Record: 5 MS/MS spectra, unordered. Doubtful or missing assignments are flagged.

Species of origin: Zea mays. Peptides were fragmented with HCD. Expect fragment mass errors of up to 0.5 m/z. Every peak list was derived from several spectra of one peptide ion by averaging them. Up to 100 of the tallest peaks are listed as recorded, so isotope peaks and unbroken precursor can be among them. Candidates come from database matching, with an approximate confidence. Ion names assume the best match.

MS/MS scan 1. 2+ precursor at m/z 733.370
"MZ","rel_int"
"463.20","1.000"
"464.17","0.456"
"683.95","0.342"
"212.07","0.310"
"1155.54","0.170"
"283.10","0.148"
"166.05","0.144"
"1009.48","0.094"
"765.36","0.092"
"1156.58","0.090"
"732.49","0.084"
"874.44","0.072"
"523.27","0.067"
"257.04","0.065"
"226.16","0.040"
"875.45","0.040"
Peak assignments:
765.36 y6+
1155.54 y10+
683.95 y12++ +PN
257.04 y2-H2O+
283.10 a3+
1156.58 y10+ M+1
Top candidate: VPNFGSVDDFLQK - 90%
Monoisotopic mass: 1464.7249 Da

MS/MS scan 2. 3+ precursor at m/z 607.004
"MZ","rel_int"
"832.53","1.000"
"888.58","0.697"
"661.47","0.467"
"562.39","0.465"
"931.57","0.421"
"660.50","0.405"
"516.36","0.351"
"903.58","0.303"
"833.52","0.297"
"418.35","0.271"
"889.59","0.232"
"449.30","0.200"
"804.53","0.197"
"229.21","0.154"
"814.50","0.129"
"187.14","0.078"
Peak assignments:
418.35 y4+
660.50 y6+ +IE
888.58 y8+ +VE
449.30 b3+ +RYE
562.39 b4+ +I
661.47 b5+ +V
832.53 b7+ +NG
931.57 b8+ +V
814.50 b7-H2O+
804.53 a7+
833.52 b7+ M+1
889.59 y8+ M+1
Top candidate: RYEIVNGVVEIEGITK - 90%
Monoisotopic mass: 1817.9887 Da

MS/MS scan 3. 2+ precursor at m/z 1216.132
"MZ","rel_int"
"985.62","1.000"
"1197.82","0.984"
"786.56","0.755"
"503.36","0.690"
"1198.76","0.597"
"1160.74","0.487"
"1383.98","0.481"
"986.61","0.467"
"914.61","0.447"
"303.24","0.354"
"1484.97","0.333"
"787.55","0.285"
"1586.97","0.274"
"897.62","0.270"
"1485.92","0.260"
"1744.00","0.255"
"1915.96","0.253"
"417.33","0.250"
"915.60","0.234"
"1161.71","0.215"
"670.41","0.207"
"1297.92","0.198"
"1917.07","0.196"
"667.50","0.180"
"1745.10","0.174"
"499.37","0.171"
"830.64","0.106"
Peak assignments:
303.24 y3+ +GVK
503.36 y5+ +AE
786.56 y8+ +GLI
914.61 y9+ +Q
985.62 y10+ +A
1197.82 y12+ +VL
1383.98 y14+ +SV
1484.97 y15+ +T
1744.00 y18+ +GTT
1915.96 y20+ +GD
897.62 y9-NH3+
499.37 b5-NH3+
670.41 b7-H2O+
417.33 a4+
787.55 y8+ M+1
915.60 y9+ M+1
986.61 y10+ M+1
1198.76 y12+ M+1
1485.92 y15+ M+1
1745.10 y18+ M+1
1917.07 y20+ M+1
Top candidate: TN(+0.98)DLAGDGTTTSVVLAQGLIAEGVK - 80%; else TNDLAGDGTTTSVVLAQ(+0.98)GLIAEGVK - 10%

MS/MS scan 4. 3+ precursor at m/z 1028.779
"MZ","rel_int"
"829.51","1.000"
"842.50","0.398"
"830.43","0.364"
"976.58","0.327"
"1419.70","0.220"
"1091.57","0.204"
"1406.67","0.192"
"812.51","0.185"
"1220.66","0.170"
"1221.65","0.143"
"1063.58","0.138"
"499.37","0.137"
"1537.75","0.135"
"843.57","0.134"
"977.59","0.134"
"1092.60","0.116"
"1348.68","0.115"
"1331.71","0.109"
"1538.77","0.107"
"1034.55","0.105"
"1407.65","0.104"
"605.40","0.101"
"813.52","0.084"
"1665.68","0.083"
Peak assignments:
829.51 y7+
976.58 y8+ +F
1091.57 y9+ +D
1220.66 y10+ +E
1348.68 y11+ +Q
1419.70 y12+ +A
499.37 b4+
842.50 b7+ +DID
1406.67 b12+
1537.75 b13+ +M
1665.68 b14+ +Q
812.51 y7-NH3+
1331.71 y11-NH3+
1034.55 a9+
813.52 y7-NH3+ M+1
830.43 y7+ M+1
843.57 b7+ M+1
977.59 y8+ M+1
1092.60 y9+ M+1
1221.65 y10+ M+1
1538.77 b13+ M+1
Top candidate: RNIDDIDGYDDNMQAQEDFPQSNQQK - 90%
Monoisotopic mass: 3083.3163 Da

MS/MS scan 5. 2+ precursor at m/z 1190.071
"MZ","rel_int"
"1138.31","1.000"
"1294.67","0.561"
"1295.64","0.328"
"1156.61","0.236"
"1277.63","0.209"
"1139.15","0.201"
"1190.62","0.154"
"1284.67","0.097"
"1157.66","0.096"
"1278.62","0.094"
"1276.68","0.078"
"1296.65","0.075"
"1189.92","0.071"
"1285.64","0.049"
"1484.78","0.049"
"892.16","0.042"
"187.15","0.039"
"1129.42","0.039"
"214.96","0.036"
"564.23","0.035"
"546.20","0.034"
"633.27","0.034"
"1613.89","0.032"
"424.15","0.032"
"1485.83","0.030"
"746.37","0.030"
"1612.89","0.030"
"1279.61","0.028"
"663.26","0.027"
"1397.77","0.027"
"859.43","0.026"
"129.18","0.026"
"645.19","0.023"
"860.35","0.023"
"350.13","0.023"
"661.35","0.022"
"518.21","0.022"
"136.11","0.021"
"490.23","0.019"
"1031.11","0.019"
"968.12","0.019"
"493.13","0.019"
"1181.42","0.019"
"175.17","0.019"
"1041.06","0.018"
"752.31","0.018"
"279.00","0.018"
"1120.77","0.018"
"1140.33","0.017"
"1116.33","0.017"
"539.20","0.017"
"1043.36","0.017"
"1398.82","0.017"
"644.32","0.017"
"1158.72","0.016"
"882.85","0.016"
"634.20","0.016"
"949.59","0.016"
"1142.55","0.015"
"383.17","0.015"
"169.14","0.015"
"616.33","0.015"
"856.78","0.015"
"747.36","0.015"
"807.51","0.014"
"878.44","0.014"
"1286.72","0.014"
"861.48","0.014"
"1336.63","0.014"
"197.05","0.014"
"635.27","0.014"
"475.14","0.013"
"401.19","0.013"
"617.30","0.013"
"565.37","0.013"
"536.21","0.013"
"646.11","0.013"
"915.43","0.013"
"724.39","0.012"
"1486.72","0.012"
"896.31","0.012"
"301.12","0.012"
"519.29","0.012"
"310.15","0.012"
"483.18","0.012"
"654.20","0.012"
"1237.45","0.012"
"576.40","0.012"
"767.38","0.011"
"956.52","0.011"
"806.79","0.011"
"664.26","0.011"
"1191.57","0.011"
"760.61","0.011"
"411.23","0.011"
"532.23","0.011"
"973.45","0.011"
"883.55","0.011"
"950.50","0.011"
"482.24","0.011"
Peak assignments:
424.15 y4+
1138.31 y10+
1612.89 b14+
129.18 y1-H2O+
350.13 y3-NH3+
136.11 immonium Y
1139.15 y10+ M+1
1613.89 b14+ M+1
Top candidate: SELDGLHYQVVEIELDDGGYK - 99%
Monoisotopic mass: 2378.1278 Da